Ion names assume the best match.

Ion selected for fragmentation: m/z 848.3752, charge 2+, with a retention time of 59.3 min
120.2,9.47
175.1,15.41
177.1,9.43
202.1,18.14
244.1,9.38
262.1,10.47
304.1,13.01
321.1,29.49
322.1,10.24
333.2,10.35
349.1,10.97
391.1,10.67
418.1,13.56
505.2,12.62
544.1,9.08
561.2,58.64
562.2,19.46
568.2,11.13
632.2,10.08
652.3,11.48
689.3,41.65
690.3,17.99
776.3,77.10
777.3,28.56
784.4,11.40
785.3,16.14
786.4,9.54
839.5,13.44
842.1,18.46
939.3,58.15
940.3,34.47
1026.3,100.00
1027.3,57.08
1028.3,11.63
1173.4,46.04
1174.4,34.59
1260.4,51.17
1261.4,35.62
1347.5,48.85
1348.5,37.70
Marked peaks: {"y10+": 1026.3, "y8+": 776.3, "y5+": 561.2, "y9+": 939.3, "y10+ M+1": 1027.3, "y12+": 1260.4, "y13+": 1347.5, "y11+": 1173.4, "y7+": 689.3, "y13+ M+1": 1348.5, "y12+ M+1": 1261.4, "y11+ M+1": 1174.4, "y9+ M+1": 940.3, "a4+": 321.1, "y8+ M+1": 777.3, "y5+ M+1": 562.2, "b3+": 202.1, "y7+ M+1": 690.3, "y1+": 175.1, "b5-H2O+": 418.1, "prec-H2O++": 839.5, "b6-H2O+": 505.2, "b7-H2O+": 652.3, "b4+": 349.1, "y2+": 262.1, "y3+": 333.2, "y6+": 632.2, "y2-H2O+": 244.1, "y5-NH3+": 544.1}
Assignment: SGGFSSFSYSGAPMASR (99%)
Calculated mass: 1694.7359 Da
Explained intensity: 88%
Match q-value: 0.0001

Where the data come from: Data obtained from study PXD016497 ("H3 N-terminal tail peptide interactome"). The sample derives from Xenopus laevis. Sample conditions: material: egg extract; extract: biotinylated H3.3 N-terminal tail peptide pull-down, streptavidin beads. Digestion: trypsin. These are HCD spectra acquired on Orbitrap Fusion. MS2 resolution: low (0.5 m/z tolerance).